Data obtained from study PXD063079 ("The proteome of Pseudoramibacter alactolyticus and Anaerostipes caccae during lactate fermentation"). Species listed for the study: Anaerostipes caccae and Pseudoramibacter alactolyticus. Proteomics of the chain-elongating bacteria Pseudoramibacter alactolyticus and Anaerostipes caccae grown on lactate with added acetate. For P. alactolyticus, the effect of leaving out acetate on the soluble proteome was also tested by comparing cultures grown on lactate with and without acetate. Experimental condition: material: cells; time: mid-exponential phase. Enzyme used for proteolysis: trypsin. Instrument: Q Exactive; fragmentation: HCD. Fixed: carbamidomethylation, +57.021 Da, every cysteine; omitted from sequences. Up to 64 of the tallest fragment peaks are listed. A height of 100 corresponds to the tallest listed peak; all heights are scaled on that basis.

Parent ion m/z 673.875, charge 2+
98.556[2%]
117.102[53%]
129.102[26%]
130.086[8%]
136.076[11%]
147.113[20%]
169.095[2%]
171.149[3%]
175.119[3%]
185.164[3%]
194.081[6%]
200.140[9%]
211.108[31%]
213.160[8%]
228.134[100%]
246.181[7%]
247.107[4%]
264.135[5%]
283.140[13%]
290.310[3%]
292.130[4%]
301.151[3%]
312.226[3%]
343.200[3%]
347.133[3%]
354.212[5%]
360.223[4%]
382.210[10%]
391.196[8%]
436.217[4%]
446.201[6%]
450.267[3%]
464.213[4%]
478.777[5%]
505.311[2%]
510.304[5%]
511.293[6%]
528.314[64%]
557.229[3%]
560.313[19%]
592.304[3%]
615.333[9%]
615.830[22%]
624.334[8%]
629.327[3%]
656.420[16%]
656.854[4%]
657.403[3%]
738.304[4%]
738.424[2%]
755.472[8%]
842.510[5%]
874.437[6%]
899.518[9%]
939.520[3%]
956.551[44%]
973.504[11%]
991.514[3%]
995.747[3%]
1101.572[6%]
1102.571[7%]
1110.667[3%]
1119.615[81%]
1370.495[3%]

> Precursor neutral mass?
The m/z less the proton mass (1.00728), all multiplied by 2, is 1345.735 Da.

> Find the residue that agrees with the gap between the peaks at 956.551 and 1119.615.
The gap equals 163.064 and corresponds to tyrosine (Y), which has a residue mass of 163.063.

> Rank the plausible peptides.
VQYGGSVKPANVK, confident, 99%

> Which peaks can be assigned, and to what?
{"b2": 228.134, "y11": 1119.615, "y5": 528.314, "y10": 956.551, "b2-NH3": 211.108, "y1-H2O": 129.102, "y12-NH3++": 615.830, "y1": 147.113, "y11++": 560.313, "int PAN": 283.140, "immonium Y": 136.076, "int PANV": 382.210, "y9": 899.518, "a2": 200.140, "y12-H2O++": 615.333, "y1-NH3": 130.086, "y7": 755.472, "y12++": 624.334, "b3": 391.196, "y11-NH3": 1102.571, "y2": 246.181, "b11": 1101.572, "y5-NH3": 511.293, "int QY-CO": 264.135, "y8": 842.510, "y10++": 478.777, "y3": 360.223, "int QY": 292.130, "int GGSV": 301.151, "y10-NH3": 939.520, "y9++": 450.267, "y3-NH3": 343.200, "b12-NH3++": 592.304, "int PA": 169.095}

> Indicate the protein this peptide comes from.
Triosephosphate isomerase (tpiA, E6MEK9, Pseudoramibacter alactolyticus), residues 206 to 218.